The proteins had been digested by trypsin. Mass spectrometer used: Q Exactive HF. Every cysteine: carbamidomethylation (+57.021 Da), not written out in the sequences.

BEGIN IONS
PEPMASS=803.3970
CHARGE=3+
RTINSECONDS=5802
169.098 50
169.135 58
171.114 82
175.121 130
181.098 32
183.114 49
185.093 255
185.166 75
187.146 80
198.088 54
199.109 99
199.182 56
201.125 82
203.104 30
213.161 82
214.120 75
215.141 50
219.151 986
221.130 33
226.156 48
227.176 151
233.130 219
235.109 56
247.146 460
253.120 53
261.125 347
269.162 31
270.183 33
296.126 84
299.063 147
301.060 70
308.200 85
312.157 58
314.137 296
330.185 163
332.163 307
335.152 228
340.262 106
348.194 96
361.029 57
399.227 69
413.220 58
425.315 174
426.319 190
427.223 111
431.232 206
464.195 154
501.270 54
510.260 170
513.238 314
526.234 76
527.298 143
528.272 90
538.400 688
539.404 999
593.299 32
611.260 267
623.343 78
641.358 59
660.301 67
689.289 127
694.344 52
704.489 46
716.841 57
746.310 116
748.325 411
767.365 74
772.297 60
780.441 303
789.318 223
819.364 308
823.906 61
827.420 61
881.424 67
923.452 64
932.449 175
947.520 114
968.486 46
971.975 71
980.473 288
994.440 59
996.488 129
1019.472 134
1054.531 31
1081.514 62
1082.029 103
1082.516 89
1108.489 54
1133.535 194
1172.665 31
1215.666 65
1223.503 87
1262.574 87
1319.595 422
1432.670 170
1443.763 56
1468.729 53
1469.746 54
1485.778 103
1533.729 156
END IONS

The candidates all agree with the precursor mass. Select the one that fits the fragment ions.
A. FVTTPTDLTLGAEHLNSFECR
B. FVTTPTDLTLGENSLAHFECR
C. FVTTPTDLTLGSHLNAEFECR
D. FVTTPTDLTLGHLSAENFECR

Answer: B
The b and y ions that match come to 17 for A, 22 for B, 17 for C and 17 for D.

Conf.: confident
Assigned peaks:
219.151	a2
247.146	b2
1319.595	y11
748.325	y5
819.364	y6
314.137	PTD internal
980.473	y17^2+
611.260	y4
335.152	y2
431.232	b4-H2O
1133.535	y9
932.449	y7
1432.670	y12
330.185	b3-H2O
1533.729	y13
464.195	y3
1019.472	y8
175.121	y1
427.223	PTDL internal
348.194	b3
528.272	PTDLT internal
1262.574	y10
296.126	PTD-H2O internal
767.365	y13^2+
399.227	VTTP internal
881.424	y15^2+
660.301	y11^2+
1081.514	y19^2+
823.906	y14^2+
641.358	PTDLTL internal
716.841	y12^2+